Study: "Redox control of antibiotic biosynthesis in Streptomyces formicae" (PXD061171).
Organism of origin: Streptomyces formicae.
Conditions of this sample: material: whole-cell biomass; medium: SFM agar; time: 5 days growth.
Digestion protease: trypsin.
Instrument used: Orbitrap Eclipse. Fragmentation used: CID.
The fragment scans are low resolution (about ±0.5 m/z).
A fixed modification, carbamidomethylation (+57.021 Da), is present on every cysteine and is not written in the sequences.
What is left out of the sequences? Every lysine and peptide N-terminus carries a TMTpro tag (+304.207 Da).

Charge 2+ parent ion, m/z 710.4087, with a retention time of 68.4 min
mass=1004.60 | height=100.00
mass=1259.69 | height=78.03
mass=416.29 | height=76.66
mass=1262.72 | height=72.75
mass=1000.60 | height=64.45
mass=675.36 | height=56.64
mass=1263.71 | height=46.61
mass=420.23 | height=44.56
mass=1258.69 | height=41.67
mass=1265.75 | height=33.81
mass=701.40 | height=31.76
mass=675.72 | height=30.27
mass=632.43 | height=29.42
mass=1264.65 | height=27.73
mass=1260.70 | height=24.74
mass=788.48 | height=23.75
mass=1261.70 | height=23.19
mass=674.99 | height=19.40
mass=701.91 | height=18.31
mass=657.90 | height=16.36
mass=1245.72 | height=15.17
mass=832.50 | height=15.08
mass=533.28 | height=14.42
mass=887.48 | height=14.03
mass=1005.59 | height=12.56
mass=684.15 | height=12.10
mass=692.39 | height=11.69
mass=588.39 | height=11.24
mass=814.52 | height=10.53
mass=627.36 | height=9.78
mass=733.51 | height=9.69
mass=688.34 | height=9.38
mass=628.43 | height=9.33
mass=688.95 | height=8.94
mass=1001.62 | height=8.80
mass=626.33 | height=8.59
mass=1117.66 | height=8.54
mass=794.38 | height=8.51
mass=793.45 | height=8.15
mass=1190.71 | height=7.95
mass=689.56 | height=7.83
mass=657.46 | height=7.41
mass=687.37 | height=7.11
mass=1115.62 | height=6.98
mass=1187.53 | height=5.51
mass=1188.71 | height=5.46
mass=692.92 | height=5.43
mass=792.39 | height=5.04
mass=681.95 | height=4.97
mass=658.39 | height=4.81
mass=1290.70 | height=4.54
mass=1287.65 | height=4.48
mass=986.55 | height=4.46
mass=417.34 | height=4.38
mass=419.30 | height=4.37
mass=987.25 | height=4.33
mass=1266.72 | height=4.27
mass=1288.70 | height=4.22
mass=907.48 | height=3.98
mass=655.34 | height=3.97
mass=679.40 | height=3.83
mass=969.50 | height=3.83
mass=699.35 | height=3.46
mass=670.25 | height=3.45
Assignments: 416.29: y3; 588.39: y5; 687.37: y6; 788.48: y7; 887.48: y8; 1000.60: y9; 420.23: b1; 533.28: b2; 632.43: b3; 733.51: b4; 832.50: b5; 1004.60: b7; 1117.66: b8; 1245.72: b9; 814.52: b5-H2O; 986.55: b7-H2O; 701.40: precursor-H2O++; 417.34: y3 iso1; 1001.62: y9 iso1; 1005.59: b7 iso1
Top candidate: DLVTVGDLQR
Posterior probability: 99%
PTMs: only the fixed ones | Molecular formula: C55[13C]7H107N15[15N]2O20 | Theoretical neutral mass: 1418.8054 Da | Bonds covered: 8 of 9 | Source protein: Carrier domain-containing protein (KY5_4560c, A0A291QDB8) | Order not fixed by the main ion series: G6-D7